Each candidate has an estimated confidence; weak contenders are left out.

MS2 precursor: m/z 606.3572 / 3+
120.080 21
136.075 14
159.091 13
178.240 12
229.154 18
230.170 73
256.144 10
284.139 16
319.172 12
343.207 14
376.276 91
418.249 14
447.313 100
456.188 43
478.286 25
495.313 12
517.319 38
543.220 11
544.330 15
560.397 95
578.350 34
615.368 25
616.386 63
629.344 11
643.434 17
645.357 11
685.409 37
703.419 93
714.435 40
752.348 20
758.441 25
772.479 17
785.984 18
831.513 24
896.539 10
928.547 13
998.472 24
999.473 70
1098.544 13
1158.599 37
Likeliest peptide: (+229.16)-STVVSPWGDVLAK(+229.16) - 99%
Molecular formula: C78[13C]8H139N17[15N]2O23; From protein: Omega-amidase NIT2 (NIT2, A0ABI7X7W6); Stretches of unproven order: S1-T2, P6-W7, G8-D9
Peak annotations:
447.313 y(2)+
560.397 y(3)+
703.419 b(5)+
376.276 y(1)+
230.170 intact tag
616.386 b(4)+
456.188 int. PWGD
517.319 b(3)+
1158.599 b(9)+
685.409 b(5)-H2O+
831.513 y(6)+
284.139 int. PW
418.249 b(2)+
159.091 Imm-W
256.144 int. PW-CO

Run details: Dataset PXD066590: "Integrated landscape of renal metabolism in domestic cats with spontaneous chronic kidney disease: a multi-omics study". The sample originates from Felis catus. Sample details: material: kidney cortex. Digest: trypsin. The data come from Orbitrap Fusion Lumos.